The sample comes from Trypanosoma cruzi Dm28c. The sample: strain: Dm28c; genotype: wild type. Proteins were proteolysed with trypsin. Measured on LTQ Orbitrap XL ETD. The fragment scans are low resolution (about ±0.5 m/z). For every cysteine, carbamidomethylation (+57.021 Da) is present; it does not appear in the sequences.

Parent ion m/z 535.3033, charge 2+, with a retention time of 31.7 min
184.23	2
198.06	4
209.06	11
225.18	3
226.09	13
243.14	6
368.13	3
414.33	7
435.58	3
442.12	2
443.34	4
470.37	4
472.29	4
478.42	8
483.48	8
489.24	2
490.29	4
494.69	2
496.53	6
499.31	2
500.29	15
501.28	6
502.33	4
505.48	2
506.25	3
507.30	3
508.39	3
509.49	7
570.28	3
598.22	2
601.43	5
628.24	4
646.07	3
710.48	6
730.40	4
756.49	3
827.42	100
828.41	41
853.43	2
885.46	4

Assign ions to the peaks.
b2-H2O (225.18), b2-NH3 (226.09), b2 (243.14), y7 2+ (414.33), y4 (472.29), y8 2+ (478.42), a5 (570.28), b5 (598.22), y5 (601.43), y6 (730.40), y7 (827.42), y7 isotope (828.41)

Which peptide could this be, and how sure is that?
NKPEELLAR, secure, 99%

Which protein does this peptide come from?
Flagellar attachment zone protein 1 (TCDM_07343, V5BAB9), residues 436 to 444.

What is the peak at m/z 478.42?
m/z 478.42 is y8 2+: the last 8 residues (KPEELLAR), charge 2+.